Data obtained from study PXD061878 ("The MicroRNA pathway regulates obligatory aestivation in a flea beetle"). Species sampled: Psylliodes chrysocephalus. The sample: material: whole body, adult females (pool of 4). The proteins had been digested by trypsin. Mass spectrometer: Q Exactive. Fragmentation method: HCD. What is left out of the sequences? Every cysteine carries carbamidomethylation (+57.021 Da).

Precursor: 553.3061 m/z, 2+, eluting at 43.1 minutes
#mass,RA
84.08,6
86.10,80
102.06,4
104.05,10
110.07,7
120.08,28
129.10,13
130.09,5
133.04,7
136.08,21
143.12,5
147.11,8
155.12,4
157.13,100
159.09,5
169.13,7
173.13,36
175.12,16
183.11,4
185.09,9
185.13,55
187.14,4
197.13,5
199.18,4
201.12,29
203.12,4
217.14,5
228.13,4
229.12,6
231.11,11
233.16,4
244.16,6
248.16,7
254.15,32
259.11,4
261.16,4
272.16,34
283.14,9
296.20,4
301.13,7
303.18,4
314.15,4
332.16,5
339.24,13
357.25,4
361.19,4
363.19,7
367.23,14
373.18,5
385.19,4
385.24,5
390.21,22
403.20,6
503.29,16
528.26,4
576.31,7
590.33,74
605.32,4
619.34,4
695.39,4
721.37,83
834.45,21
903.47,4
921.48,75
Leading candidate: ALSLMSLSQR
How sure: 0.99
Mods: none; Formula: C46H84N14O15S; Error: +1.4 ppm; Bonds covered: 8 of 9; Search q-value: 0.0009; Taxon: Psylliodes chrysocephalus; Observed mass: 1104.598 Da; Residues whose order the peaks leave open: A1-L2
Identified fragments:
- 175.12: y1
- 303.18: y2
- 390.21: y3
- 503.29: y4
- 590.33: y5
- 721.37: y6
- 361.19: y6^2
- 834.45: y7
- 921.48: y8
- 185.13: b2
- 272.16: b3
- 385.24: b4
- 373.18: y3-17
- 903.47: y8-18
- 254.15: b3-18
- 367.23: b4-18
- 157.13: a2
- 244.16: a3
- 357.25: a4
- 173.13: int(LS-28)
- 183.11: int(LS-18)
- 201.12: int(LS)
- 314.15: int(SLM-18)
- 332.16: int(SLM)
- 86.10: imm L/I
- 104.05: imm M